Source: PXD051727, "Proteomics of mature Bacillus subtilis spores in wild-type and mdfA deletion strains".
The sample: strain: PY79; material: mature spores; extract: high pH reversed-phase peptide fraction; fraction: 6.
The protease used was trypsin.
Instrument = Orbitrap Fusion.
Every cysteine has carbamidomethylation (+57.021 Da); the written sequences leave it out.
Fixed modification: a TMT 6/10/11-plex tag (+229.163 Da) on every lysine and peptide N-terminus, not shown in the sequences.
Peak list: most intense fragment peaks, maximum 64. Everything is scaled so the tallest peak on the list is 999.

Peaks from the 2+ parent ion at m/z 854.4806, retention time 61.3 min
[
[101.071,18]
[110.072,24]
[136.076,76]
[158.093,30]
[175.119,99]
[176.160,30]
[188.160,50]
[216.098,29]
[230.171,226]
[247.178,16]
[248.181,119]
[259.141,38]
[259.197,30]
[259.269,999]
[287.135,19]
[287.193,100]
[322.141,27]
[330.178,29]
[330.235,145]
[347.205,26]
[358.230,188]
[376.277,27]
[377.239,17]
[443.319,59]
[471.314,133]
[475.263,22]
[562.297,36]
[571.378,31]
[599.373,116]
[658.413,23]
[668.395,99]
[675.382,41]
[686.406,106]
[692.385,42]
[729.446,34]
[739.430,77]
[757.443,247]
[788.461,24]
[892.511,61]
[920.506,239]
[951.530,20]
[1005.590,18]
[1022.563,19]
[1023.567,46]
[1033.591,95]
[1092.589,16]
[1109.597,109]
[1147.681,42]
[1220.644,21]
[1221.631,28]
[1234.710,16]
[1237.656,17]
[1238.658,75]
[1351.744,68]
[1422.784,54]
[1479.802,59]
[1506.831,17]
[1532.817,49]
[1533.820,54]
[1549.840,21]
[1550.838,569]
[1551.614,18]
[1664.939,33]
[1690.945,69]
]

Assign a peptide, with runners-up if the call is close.
1. GALQSAYLLSQATR, 0.99

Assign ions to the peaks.
y1 at 175.119, y3 at 347.205, y4 at 475.263, y5 at 562.297, y6 at 675.382, y7 at 788.461, y8 at 951.530, y9 at 1022.563, y10 at 1109.597, y11 at 1237.656, b1 at 287.193, b2 at 358.230, b3 at 471.314, b4 at 599.373, b5 at 686.406, b6 at 757.443, b7 at 920.506, b8 at 1033.591, y1-NH3 at 158.093, y2-NH3 at 259.141, y3-NH3 at 330.178, b5-H2O at 668.395, b6-H2O at 739.430, a1 at 259.197, a2 at 330.235, a3 at 443.319, a4 at 571.378, a5 at 658.413, a6 at 729.446, a7 at 892.511, a8 at 1005.590, int(QS) at 216.098, int(QSA) at 287.135, int(SAY) at 322.141, Imm-Q at 101.071, Imm-Y at 136.076, tag ion at 230.171

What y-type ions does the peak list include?
y1, y3, y4, y5, y6, y7, y8, y9, y10 and y11.

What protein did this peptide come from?
Protein-glutamine gamma-glutamyltransferase (tgl, P40746), residues 221 to 234.

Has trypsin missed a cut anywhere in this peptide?
Zero.